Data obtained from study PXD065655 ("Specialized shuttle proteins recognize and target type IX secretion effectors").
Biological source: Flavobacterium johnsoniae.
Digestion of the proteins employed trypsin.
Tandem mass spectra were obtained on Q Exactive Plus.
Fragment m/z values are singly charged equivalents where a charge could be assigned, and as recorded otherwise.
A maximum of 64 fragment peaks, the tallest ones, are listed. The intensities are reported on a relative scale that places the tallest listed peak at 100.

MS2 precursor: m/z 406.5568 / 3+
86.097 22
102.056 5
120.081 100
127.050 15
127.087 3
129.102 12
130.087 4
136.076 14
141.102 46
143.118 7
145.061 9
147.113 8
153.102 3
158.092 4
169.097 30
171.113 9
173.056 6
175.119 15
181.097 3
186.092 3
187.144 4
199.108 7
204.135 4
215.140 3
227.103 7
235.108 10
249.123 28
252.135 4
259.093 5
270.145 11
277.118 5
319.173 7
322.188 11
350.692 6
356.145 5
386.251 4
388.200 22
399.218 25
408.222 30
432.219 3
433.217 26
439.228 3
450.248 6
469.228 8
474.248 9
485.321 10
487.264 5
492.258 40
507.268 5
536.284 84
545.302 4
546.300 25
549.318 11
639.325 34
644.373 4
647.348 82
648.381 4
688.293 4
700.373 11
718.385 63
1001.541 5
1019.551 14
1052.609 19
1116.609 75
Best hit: TPEELVVM[Oxidation]RK, probability 99%
PTMs: oxidation on M8 | Molecular formula: C52H92N14O17S | Precursor mass error: +0.0 ppm | Share of listed intensity explained: 32% | Backbone bonds with an ion: 6 of 9 | Protein match: Xaa-Pro aminopeptidase (SAMN05444388_103261, A0A1M5KY96) | Position in protein: 207-216 | Taxon: Flavobacterium johnsoniae | Measured neutral mass: 1216.649 Da | Residues whose order the peaks leave open: E3-L5, M8-R9
Ion assignments: b9++ = 536.284; y9 = 1116.609; y3-NH3 = 433.217; imm(L/I) = 86.097; y9-CH4SO = 1052.609; y8 = 1019.551; y1-H2O = 129.102; y4 = 549.318; y4-CH4SO = 485.321; a2 = 171.113; int(PEEL) = 469.228; y1 = 147.113; b2 = 199.108; y3 = 450.248; imm(E) = 102.056; y8-H2O = 1001.541; int(PEE) = 356.145; y3-CH4SO = 386.251; y5 = 648.381; y1-NH3 = 130.087; b2-H2O = 181.097